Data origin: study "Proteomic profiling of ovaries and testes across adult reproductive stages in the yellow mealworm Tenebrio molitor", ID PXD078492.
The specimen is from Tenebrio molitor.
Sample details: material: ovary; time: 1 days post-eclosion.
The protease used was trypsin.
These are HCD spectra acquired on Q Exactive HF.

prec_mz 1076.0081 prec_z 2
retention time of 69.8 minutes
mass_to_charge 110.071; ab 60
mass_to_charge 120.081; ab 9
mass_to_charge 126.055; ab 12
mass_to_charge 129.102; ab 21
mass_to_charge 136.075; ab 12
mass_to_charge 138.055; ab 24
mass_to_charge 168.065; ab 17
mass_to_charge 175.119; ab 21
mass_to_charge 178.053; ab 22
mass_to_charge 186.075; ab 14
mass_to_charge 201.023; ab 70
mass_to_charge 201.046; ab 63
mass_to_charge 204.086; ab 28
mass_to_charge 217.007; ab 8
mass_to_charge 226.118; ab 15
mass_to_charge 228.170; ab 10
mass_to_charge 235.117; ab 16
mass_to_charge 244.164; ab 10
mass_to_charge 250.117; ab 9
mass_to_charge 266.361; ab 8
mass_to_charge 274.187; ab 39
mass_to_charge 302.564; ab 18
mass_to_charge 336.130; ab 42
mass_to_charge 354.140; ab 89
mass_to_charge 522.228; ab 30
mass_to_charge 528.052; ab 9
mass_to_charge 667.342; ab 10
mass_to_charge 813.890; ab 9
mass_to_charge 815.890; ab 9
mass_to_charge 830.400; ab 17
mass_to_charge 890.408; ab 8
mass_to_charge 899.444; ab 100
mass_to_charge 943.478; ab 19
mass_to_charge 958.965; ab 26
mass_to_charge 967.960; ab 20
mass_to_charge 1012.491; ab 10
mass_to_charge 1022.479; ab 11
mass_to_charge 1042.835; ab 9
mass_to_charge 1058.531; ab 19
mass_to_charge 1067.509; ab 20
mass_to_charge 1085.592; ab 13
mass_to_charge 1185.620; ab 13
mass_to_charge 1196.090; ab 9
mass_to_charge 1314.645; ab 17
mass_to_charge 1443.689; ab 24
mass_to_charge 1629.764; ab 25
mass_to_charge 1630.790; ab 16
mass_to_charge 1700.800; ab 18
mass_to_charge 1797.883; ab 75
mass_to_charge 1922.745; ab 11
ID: SEHPAWEENKLYTYEVR
Conf.: 0.99
Modified residues: none
Formula: C97H139N25O31
Monoisotopic mass: 2150.0069 Da
Precursor error: -2.4 ppm
Share of listed intensity explained: 59%
Measured neutral mass: 2150.002 Da
Cleavage: one end was not made by the enzyme
Stretches of unproven order: S1-E2, N9-K10, T13-E15
Interpreted peaks:
175.12: y1 +R
274.19: y2 +V
667.34: y5 +TYE
830.40: y6 +Y
943.48: y7 +L
1185.62: y9 +NK
1314.65: y10 +E
1443.69: y11 +E
1629.76: y12 +W
1700.80: y13 +A
1797.88: y14 +P
899.44: y14^2
967.96: y15^2 +H
354.14: b3 +SEH
522.23: b5 +PA
958.97: y15-18^2
336.13: b3-18
1067.51: prec-17^2
235.12: internal HP
110.07: imm H
136.08: imm Y